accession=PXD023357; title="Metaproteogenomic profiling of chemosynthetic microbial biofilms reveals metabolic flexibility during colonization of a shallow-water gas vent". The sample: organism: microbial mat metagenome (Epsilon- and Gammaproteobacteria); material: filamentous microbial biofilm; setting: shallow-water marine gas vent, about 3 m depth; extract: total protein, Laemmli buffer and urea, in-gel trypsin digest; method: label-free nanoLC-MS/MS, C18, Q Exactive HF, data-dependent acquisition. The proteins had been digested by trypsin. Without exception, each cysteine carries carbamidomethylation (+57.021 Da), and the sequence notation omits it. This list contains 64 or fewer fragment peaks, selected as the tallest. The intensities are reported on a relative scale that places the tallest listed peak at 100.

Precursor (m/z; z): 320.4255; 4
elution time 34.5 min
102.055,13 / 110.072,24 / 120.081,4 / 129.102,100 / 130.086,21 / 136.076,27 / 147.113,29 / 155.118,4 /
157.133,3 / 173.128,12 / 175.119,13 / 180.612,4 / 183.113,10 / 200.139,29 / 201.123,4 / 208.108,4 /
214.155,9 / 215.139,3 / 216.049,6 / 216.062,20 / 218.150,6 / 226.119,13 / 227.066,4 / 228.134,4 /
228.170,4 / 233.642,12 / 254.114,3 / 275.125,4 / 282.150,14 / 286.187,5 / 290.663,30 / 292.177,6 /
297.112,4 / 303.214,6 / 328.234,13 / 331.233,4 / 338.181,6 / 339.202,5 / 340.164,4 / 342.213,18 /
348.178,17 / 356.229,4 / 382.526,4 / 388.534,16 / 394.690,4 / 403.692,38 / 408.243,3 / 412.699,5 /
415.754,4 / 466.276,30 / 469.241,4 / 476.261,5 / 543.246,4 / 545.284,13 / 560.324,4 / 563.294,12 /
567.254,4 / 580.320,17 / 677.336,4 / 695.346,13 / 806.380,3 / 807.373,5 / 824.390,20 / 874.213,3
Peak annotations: y1 at 147.113 | y2 at 303.214 | y3 at 466.276 | y3(2+) at 233.642 | y4 at 580.320 | y4(2+) at 290.663 | y5 at 695.346 | y5(2+) at 348.178 | y6 at 824.390 | y6(2+) at 412.699 | y7(2+) at 469.241 | b2 at 228.170 | b3 at 342.213 | y1-H2O at 129.102 | y1-NH3 at 130.086 | y2-NH3 at 286.187 | y4-NH3 at 563.294 | y4-NH3(2+) at 282.150 | y5-H2O at 677.336 | y6-H2O at 806.380 | y6-H2O(2+) at 403.692 | NI-CO internal at 200.139 | NI internal at 228.134 | KNI internal at 356.229 | imm(E) at 102.055 | imm(Y) at 136.076
Assignment: VKNIEDNYRK, 99%
Precursor error: +0.1 ppm; Bond coverage: 8 of 9; Neutral mass: 1277.673 Da; Residues whose order the peaks leave open: V1-K2